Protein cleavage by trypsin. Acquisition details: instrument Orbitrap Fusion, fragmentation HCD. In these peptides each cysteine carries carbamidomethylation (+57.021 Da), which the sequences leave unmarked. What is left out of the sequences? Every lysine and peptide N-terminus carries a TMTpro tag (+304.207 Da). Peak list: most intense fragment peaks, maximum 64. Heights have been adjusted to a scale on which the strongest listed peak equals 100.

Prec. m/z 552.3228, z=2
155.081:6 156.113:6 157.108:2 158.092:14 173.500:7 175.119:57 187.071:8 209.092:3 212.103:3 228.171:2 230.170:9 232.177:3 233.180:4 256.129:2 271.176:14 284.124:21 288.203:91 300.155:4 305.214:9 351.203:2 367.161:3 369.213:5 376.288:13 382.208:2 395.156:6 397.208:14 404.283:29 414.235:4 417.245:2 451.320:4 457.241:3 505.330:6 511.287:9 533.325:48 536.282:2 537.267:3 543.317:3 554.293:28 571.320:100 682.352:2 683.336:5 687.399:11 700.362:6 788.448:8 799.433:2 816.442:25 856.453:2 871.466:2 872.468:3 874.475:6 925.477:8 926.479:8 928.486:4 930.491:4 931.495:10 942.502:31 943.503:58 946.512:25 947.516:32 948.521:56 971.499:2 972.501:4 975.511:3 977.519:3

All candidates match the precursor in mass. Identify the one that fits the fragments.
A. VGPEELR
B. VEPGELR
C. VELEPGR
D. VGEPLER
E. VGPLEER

B; VEPGELR. Matches among the b and y ions: 7 for A, 9 for B, 5 for C, 5 for D and 3 for E.

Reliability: 98%
Assigned peaks: y1 = 175.12 | y2 = 288.20 | y3 = 417.25 | y5 = 571.32 | y6 = 700.36 | b1 = 404.28 | b2 = 533.33 | b4 = 687.40 | b5 = 816.44 | y1-H2O = 157.11 | y1-NH3 = 158.09 | y2-NH3 = 271.18 | y4-NH3 = 457.24 | y5-NH3 = 554.29 | y6-H2O = 682.35 | y6-NH3 = 683.34 | a1 = 376.29 | a2 = 505.33 | a5 = 788.45 | p-H2O²⁺ = 543.32 | PG internal = 155.08 | GE internal = 187.07 | EPG internal = 284.12 | GEL internal = 300.16 | PGEL internal = 397.21 | whole tag = 305.21